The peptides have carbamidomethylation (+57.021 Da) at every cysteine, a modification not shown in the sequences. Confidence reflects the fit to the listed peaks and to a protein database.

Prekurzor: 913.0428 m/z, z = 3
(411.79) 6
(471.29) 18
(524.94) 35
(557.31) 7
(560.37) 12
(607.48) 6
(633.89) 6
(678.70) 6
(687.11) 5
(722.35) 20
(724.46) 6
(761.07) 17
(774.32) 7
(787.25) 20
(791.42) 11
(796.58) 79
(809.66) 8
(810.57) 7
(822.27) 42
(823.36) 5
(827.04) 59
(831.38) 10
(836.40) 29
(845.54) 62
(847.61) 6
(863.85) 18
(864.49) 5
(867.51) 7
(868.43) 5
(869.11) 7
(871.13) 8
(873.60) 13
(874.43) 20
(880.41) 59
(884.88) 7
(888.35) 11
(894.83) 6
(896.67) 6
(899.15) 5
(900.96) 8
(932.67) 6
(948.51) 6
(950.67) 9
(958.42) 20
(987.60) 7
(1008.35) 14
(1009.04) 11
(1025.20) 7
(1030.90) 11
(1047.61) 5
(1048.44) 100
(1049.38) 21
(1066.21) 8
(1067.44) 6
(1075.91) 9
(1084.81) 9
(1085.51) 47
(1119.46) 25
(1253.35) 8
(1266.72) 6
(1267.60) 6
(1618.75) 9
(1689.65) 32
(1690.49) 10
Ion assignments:
| m/z | ion |
|---|---|
| 411.79 | y8^2+ |
| 471.29 | y5 |
| 524.94 | y10^2+ |
| 560.37 | y11^2+ |
| 633.89 | y12^2+ |
| 722.35 | b6 |
| 724.46 | y8-H3PO4 |
| 761.07 | b14-H3PO4^2+ |
| 791.42 | b7-H3PO4 |
| 796.58 | b15-H3PO4^2+ |
| 809.66 | b14^2+ |
| 822.27 | y8 |
| 823.36 | y8 isotope |
| 827.04 | y16^2+ |
| 836.40 | b15-H2O^2+ |
| 845.54 | b15^2+ |
| 867.51 | y17-H2O^2+ |
| 880.41 | precursor-H3PO4^3+ |
| 884.88 | b16-H2O^2+ |
| 888.35 | b8-H3PO4 |
| 958.42 | b17^2+ or b18-H3PO4^2+ |
| 1008.35 | y19^2+ |
| 1048.44 | y10 |
| 1049.38 | y10 isotope |
| 1084.81 | b20-H3PO4^2+ |
| 1119.46 | y11 |
| 1253.35 | b11 |
| 1618.75 | b14 |
| 1689.65 | b15 |
| 1690.49 | b15 isotope |
First choice: SRS(+79.97)PVDS(+79.97)PVPASMFAPEPSS(+79.97)PGAAR
Probability correct: 75%
Not ruled out: SRS(+79.97)PVDS(+79.97)PVPASMFAPEPS(+79.97)SPGAAR (10%); S(+79.97)RSPVDS(+79.97)PVPASMFAPEPSS(+79.97)PGAAR (5%)
Positional isomers that this scan does not fully resolve.
Protein match: GTP-binding protein 1 (Gtpbp1, O08582)
Protein positions: 6-30
Species: Mus musculus
Precursor neutral mass: 2736.107 Da

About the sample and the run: In terms of species, the sample is from Mus musculus. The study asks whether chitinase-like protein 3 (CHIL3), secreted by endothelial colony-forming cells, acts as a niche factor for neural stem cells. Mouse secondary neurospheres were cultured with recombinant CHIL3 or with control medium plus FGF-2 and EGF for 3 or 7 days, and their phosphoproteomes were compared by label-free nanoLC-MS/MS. Enzyme: trypsin. MS instrument: LTQ Orbitrap. Low-resolution MS/MS; allow 0.5 m/z on fragment masses.